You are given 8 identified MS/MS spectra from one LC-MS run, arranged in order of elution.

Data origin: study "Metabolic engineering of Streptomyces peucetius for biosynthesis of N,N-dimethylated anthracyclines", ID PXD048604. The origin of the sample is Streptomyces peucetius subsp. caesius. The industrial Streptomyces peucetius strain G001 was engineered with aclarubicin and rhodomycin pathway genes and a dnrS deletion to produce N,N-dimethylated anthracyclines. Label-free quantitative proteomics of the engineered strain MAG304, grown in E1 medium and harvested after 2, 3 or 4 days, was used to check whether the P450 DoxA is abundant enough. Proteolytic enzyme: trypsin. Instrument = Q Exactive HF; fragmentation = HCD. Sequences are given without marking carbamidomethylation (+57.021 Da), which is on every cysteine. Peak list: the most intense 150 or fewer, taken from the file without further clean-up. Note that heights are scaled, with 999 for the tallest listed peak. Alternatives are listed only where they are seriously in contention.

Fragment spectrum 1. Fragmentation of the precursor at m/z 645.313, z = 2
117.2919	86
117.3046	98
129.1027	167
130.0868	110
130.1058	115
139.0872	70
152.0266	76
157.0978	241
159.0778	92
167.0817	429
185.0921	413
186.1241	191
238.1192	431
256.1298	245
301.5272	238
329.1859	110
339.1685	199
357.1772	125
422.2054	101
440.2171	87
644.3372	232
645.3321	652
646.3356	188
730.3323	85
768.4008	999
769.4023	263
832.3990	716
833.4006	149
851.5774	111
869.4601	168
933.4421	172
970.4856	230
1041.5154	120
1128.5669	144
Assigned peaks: y8 832.3990, y9 933.4421, b2 185.0921, b3 256.1298, b4 357.1772, y8-CH4SO 768.4008, y12-CH4SO 1128.5669, b2-H2O 167.0817, b3-H2O 238.1192, b4-H2O 339.1685, b5-H2O 440.2171, a2 157.0978, internal SA 159.0778, y8-CH4SO 13C 769.4023, y8 13C 833.4006
Putative peptide: PSATTPTM(ox)SAGPR (0.90)
Formula: C52H88N16O20S; Precursor neutral mass: 1288.611 Da; Residues the ladder does not order: P1-S2, P6-R13

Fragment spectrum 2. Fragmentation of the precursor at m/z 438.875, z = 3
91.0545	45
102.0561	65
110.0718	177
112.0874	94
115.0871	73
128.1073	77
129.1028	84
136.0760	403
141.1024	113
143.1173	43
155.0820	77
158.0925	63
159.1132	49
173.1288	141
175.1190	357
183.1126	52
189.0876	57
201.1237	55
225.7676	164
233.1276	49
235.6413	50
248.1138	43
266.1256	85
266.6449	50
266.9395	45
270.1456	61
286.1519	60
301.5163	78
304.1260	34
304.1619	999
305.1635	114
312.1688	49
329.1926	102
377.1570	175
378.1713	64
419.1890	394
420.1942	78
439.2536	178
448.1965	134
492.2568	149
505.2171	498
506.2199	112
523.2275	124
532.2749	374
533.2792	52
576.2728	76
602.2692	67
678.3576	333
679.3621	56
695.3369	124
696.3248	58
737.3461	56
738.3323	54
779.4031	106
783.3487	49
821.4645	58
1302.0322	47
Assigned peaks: y1 175.1190, y2 304.1619, y3 419.1890, y4 532.2749, y5 695.3369, b5 523.2275, b7 783.3487, y1-NH3 158.0925, y2-H2O 286.1519, b3-H2O 377.1570, b4-H2O 448.1965, b5-H2O 505.2171, b6-H2O 602.2692, a1 102.0561, internal GP 155.0820, internal QH 266.1256, immonium H 110.0718, immonium R-NH3 112.0874, immonium Y 136.0760, y2 13C 305.1635, y3 13C 420.1942, b5-H2O 13C 506.2199, y4 13C 533.2792
Putative peptide: EQHAGPYLDER (0.99)
Formula: C56H83N17O20; From protein: DUF2252 domain-containing protein (OGH68_09000, A0ABY6I3P8); Taxon: Streptomyces peucetius; Precursor neutral mass: 1313.603 Da; Residues the ladder does not order: E1-G5
Probable co-eluting peptide: VTSVYPGR (2+), giving b2 201.1237, y3 329.1926, y4 492.2568, y6 678.3576, y7 779.4031

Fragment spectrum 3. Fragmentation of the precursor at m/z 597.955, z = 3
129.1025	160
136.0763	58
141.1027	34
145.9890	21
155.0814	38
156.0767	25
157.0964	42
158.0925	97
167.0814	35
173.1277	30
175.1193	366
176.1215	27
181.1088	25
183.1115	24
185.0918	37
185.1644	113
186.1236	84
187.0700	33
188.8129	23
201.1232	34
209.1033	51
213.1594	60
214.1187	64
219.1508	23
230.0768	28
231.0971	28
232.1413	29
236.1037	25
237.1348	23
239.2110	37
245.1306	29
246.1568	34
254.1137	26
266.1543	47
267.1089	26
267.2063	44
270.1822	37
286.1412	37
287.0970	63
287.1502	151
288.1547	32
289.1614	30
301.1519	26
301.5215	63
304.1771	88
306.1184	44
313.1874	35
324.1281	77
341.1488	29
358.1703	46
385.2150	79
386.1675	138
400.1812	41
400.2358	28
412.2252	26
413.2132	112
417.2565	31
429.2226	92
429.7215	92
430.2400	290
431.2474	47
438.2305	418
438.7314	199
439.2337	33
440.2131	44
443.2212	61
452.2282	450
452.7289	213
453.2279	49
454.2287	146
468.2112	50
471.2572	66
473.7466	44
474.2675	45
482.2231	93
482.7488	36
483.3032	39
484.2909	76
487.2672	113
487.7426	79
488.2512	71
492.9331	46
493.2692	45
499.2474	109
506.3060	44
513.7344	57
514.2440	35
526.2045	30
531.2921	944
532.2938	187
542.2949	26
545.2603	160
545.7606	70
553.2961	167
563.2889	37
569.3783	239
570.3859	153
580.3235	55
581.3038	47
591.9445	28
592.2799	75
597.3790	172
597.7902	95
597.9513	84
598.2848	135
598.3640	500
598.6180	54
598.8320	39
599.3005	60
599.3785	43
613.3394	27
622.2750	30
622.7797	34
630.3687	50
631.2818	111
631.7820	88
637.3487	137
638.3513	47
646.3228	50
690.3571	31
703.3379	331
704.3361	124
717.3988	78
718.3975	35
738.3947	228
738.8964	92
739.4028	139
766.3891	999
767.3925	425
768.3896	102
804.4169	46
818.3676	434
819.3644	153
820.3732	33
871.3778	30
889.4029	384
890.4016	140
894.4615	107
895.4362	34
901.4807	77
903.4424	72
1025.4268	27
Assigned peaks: y1 175.1193, y2 246.1568, y4 430.2400, y5 531.2921, y6 646.3228, y7 703.3379, y8 818.3676, y9 889.4029, y10²⁺ 513.7344, b2 304.1771, b3 417.2565, b4 580.3235, b5 637.3487, b6 766.3891, b7 903.4424, b7²⁺ 452.2282, b8²⁺ 487.7426, b9²⁺ 545.2603, b11²⁺ 631.2818, y1-NH3 158.0925, y4-H2O 412.2252, y4-NH3 413.2132, y9-H2O 871.3778, b2-NH3 287.1502, b3-NH3 400.2358, b4-NH3 563.2889, b7-H2O²⁺ 443.2212, b11-H2O²⁺ 622.2750, b11-NH3²⁺ 622.7797, a6 738.3947, prec-H2O³⁺ 591.9445, prec-NH3³⁺ 592.2799, prec³⁺ 597.9513, internal PS-CO 157.0964, internal PS-H2O 167.0814, internal HA-CO 181.1088, internal PS 185.0918, internal GE 187.0700, internal HA 209.1033, internal EH 267.1089, internal TPS 286.1412, internal GEH-H2O 306.1184, internal GEH 324.1281, immonium Y 136.0763, y1 13C 176.1215, b2-NH3 13C 288.1547, y4 13C 431.2474, b7²⁺ 13C 452.7289, b7²⁺ 13C2 453.2279, y5 13C 532.2938, b9²⁺ 13C 545.7606, prec³⁺ 13C 598.2848, prec³⁺ 13C2 598.6180, b11²⁺ 13C 631.7820, b5 13C 638.3513, y7 13C 704.3361, a6 13C 739.4028, b6 13C 767.3925, b6 13C2 768.3896, y8 13C 819.3644, y8 13C2 820.3732, y9 13C 890.4016
Putative peptide: FRIYGEHADGDTPSAR (0.99)
Formula: C77H114N24O26; From protein: Class I SAM-dependent methyltransferase (OGH68_24605, A0ABY6II33); Taxon: Streptomyces peucetius; Precursor neutral mass: 1790.843 Da; Residues the ladder does not order: F1-R2, P13-S14

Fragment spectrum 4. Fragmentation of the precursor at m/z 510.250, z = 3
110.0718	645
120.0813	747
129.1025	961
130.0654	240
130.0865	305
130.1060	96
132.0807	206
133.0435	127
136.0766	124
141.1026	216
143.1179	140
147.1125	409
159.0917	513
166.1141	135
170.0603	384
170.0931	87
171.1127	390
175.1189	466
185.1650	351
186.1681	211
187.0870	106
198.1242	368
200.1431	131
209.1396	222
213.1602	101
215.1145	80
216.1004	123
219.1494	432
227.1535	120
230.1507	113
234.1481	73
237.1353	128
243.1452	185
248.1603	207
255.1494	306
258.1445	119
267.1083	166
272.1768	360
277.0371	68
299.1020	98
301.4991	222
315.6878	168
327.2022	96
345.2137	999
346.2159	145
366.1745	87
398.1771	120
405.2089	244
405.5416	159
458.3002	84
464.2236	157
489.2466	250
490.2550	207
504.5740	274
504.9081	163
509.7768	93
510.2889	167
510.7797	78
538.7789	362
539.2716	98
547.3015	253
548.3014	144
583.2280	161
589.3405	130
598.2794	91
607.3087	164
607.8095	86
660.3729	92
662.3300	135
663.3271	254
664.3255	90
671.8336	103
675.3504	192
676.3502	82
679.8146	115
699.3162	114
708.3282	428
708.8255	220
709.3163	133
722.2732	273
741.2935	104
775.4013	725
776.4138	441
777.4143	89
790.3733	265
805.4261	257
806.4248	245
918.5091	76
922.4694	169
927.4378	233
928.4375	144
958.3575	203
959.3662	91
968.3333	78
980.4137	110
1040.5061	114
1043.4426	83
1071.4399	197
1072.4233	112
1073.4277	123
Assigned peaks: y1 175.1189, y2²⁺ 166.1141, y5²⁺ 315.6878, y8²⁺ 489.2466, y9²⁺ 538.7789, y10²⁺ 607.3087, y10³⁺ 405.2089, y11²⁺ 671.8336, prec-NH3³⁺ 504.5740, immonium H 110.0718, immonium W 159.0917, y10³⁺ 13C 405.5416, prec-NH3³⁺ 13C 504.9081, y10²⁺ 13C 607.8095
Putative peptide: WEHVMSEAVERR (0.99)
Formula: C65H101N21O20S; From protein: Metal-dependent transcriptional regulator (OGH68_15805, A0ABY6I7T7); Taxon: Streptomyces peucetius; Precursor neutral mass: 1527.728 Da; Residues the ladder does not order: M5-E7, A8-E10

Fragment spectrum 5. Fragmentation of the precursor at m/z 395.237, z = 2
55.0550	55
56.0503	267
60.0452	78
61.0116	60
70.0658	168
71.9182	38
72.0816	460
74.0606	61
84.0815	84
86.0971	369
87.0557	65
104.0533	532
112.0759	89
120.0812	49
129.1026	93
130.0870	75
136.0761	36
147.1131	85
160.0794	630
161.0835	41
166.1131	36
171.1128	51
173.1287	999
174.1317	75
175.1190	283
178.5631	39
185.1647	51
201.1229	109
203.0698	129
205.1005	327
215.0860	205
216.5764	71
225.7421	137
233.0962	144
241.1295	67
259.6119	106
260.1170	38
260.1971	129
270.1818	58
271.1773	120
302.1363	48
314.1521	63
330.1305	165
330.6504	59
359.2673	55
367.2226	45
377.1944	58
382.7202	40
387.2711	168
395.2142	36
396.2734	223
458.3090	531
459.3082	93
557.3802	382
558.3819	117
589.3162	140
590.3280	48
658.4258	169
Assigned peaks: y1 175.1190, y3 387.2711, y4 458.3090, y5 557.3802, y6 658.4258, b2 233.0962, y2-NH3 271.1773, b2-H2O 215.0860, b3-H2O 314.1521, a2 205.1005, internal VA 171.1128, internal TV-CO 173.1287, internal TV 201.1229, internal VAV 270.1818, immonium V 72.0816, immonium T 74.0606, immonium L/I 86.0971, immonium M 104.0533, internal TV-CO 13C 174.1317, y4 13C 459.3082, y5 13C 558.3819
Putative peptide: MTVAVLR (0.99)
Formula: C34H64N10O9S; From protein: PPA1309 family protein (OGH68_24335, A0ABY6IBA4); Taxon: Streptomyces peucetius; Precursor neutral mass: 788.459 Da; Residues the ladder does not order: V5-L6

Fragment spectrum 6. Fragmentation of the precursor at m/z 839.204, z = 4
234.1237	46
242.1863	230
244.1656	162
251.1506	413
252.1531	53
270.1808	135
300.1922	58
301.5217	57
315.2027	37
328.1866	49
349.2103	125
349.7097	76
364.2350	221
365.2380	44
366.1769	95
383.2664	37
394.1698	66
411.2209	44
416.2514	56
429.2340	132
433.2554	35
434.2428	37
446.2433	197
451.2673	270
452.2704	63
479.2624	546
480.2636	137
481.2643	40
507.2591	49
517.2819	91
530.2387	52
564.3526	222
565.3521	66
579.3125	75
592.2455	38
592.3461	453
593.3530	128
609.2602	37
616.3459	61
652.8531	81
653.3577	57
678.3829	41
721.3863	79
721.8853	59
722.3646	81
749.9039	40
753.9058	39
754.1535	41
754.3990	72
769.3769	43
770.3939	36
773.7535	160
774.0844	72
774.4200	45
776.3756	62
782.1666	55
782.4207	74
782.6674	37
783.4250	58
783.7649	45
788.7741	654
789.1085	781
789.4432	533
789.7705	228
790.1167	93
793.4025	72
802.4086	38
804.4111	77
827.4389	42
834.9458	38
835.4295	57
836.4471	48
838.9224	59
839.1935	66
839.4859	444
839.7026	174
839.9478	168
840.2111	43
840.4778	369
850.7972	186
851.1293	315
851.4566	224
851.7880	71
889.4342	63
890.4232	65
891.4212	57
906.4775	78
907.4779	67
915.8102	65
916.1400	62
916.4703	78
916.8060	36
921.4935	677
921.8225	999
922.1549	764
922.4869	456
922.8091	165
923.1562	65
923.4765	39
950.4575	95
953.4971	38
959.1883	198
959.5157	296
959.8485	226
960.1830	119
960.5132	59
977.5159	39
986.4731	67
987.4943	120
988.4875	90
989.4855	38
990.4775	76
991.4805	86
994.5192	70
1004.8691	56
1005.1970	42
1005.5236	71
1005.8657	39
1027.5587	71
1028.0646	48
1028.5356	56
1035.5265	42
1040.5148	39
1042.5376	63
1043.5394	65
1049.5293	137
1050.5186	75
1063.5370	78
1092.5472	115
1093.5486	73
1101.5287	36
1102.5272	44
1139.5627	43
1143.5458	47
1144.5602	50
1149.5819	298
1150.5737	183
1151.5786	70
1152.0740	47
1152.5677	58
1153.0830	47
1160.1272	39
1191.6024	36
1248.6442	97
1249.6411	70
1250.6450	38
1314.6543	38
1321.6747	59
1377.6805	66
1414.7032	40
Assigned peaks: y6²⁺ 349.2103, y13²⁺ 652.8531, y14²⁺ 721.3863, y20²⁺ 1027.5587, y23³⁺ 788.7741, y25³⁺ 850.7972, y27³⁺ 921.4935, y28³⁺ 959.1883, y29³⁺ 1004.8691, y29⁴⁺ 753.9058, b4 479.2624, b5 592.3461, b7 804.4111, b9 990.4775, b11 1144.5602, b22³⁺ 754.3990, b29³⁺ 994.5192, y9-NH3 977.5159, b8-H2O²⁺ 429.2340, a4 451.2673, a5 564.3526, prec-NH3⁴⁺ 834.9458, internal AVV 270.1808, internal LHL 364.2350, internal DLH 366.1769, y6²⁺ 13C 349.7097, internal LHL 13C 365.2380, a4 13C 452.2704, b4 13C 480.2636, b4 13C2 481.2643, a5 13C 565.3521, b5 13C 593.3530, y13²⁺ 13C 653.3577, y14²⁺ 13C 721.8853, y29⁴⁺ 13C 754.1535, y23³⁺ 13C 789.1085, y23³⁺ 13C2 789.4432, y23³⁺ 13C3 789.7705, y25³⁺ 13C 851.1293, y25³⁺ 13C2 851.4566, y25³⁺ 13C3 851.7880, y27³⁺ 13C 921.8225, y27³⁺ 13C2 922.1549, y27³⁺ 13C3 922.4869, y28³⁺ 13C 959.5157, y28³⁺ 13C2 959.8485, y28³⁺ 13C3 960.1830, b9 13C 991.4805, y29³⁺ 13C 1005.1970, y29³⁺ 13C2 1005.5236, y29³⁺ 13C3 1005.8657, y20²⁺ 13C 1028.0646
Putative peptide: IDLHLPDADGPRPAVVFVHGGPVPAEARPTPR (0.90)
Formula: C151H237N45O42; Precursor neutral mass: 3352.787 Da; Residues the ladder does not order: I1-L3, P6-D7, A8-D9, G10-P11, P13-V18, G20-P22, V23-E26, A27-P29, T30-R32

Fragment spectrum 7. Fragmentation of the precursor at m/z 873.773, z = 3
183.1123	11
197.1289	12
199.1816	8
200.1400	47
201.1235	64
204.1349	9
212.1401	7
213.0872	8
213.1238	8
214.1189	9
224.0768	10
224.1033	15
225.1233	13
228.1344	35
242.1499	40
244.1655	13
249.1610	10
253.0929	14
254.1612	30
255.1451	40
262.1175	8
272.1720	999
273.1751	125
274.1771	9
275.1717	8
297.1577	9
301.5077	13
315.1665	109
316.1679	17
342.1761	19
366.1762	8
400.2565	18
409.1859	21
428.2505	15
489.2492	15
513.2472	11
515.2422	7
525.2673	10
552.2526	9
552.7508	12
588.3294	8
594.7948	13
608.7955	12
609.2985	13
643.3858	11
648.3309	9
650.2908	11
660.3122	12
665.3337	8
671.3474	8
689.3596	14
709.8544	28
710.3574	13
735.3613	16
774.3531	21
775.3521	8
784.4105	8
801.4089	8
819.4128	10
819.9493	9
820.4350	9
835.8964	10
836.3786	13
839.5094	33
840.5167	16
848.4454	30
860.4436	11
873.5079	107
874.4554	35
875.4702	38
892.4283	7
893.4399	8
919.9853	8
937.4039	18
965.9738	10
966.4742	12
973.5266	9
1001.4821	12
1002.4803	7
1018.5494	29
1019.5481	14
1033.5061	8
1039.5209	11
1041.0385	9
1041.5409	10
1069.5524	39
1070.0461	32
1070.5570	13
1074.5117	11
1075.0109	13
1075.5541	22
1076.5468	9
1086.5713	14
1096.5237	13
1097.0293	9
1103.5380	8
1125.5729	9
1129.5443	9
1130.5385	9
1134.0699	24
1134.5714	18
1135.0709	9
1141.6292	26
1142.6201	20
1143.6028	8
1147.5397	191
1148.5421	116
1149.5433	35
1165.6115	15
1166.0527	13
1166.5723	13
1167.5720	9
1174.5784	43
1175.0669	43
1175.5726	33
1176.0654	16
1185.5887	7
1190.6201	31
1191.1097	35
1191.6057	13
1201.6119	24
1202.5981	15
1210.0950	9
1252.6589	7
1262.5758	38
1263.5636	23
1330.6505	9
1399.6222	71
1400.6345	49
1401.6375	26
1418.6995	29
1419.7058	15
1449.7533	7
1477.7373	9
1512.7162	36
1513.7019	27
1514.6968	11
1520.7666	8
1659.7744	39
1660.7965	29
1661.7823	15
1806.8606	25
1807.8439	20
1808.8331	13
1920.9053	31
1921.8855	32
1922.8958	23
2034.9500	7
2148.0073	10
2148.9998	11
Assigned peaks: y2 272.1720, y12 1418.6995, y12²⁺ 709.8544, y14²⁺ 835.8964, y15²⁺ 892.4283, y16²⁺ 965.9738, y17²⁺ 1039.5209, y18²⁺ 1096.5237, y20²⁺ 1210.0950, b2 201.1235, b3 315.1665, b4 428.2505, b6 689.3596, b9 1086.5713, b10 1201.6119, b20²⁺ 1174.5784, y2-H2O 254.1612, y2-NH3 255.1451, b2-H2O 183.1123, b3-H2O 297.1577, b5-NH3 525.2673, b6-H2O 671.3474, b7-NH3 819.4128, b9-NH3 1069.5524, b20-NH3²⁺ 1166.0527, a4 400.2565, internal NI-CO 200.1400, internal DP 213.0872, internal VN 214.1189, internal NI 228.1344, internal HD 253.0929, internal NF 262.1175, internal NIN 342.1761, internal IHD 366.1762, internal NFF 409.1859, internal NINF 489.2492, internal FIHD 513.2472, y2 13C 273.1751, y2 13C2 274.1771, b3 13C 316.1679, y12²⁺ 13C 710.3574, y16²⁺ 13C 966.4742, b9-NH3 13C 1070.5570, y18²⁺ 13C 1097.0293, y12 13C 1419.7058
Putative peptide: TVNINFFIHDPITGEQYSRDPR (0.90)
Formula: C117H175N33O36; From protein: Glutamine synthetase (glnA, A0ABY6I4A8); Taxon: Streptomyces peucetius; Precursor neutral mass: 2618.297 Da; Residues the ladder does not order: T1-V2, P11-D20, P21-R22
Probable co-eluting peptide: IIGPNSFGIISTSDAVR (2+), giving y6 648.3309, y7 735.3613, y8 848.4454, y10 1018.5494, y12 1252.6589, y15 1520.7666

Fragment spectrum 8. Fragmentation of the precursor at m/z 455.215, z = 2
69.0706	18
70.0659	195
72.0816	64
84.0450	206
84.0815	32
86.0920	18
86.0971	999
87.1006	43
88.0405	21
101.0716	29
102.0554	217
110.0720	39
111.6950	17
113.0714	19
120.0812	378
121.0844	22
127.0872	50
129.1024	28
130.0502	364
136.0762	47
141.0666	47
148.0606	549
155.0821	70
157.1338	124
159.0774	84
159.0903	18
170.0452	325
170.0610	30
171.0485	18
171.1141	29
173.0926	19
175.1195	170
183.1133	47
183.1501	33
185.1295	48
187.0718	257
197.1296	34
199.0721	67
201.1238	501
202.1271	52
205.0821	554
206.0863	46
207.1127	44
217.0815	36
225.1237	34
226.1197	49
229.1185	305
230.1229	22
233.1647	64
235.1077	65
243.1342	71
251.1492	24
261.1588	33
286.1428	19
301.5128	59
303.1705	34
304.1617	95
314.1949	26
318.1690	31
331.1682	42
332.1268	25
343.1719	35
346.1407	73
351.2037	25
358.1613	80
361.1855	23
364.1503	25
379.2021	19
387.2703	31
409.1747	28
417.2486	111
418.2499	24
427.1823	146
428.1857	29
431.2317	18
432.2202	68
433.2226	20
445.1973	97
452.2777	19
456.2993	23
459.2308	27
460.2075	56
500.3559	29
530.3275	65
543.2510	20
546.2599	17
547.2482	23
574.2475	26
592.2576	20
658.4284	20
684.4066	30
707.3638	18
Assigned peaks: y1 148.0606, y2 205.0821, y3 318.1690, b2 229.1185, b3 358.1613, b4 445.1973, b5 592.2576, y1-H2O 130.0502, y2-H2O 187.0718, b4-H2O 427.1823, b5-H2O 574.2475, a1 88.0405, a2 201.1238, internal IG 171.1141, internal ES-H2O 199.0721, internal SF-CO 207.1127, internal ES 217.0815, internal LE-H2O 225.1237, internal FI-CO 233.1647, internal SF 235.1077, internal LE 243.1342, internal FI 261.1588, internal ESF-H2O 346.1407, internal ESF 364.1503, immonium E-H2O 84.0450, immonium L/I 86.0971, immonium E 102.0554, immonium F 120.0812, immonium L/I 13C 87.1006, immonium F 13C 121.0844, a2 13C 202.1271, y2 13C 206.0863, b2 13C 230.1229, b4-H2O 13C 428.1857
Putative peptide: DLESFIGE (0.99)
Formula: C40H60N8O16; Precursor neutral mass: 908.415 Da; Residues the ladder does not order: D1-L2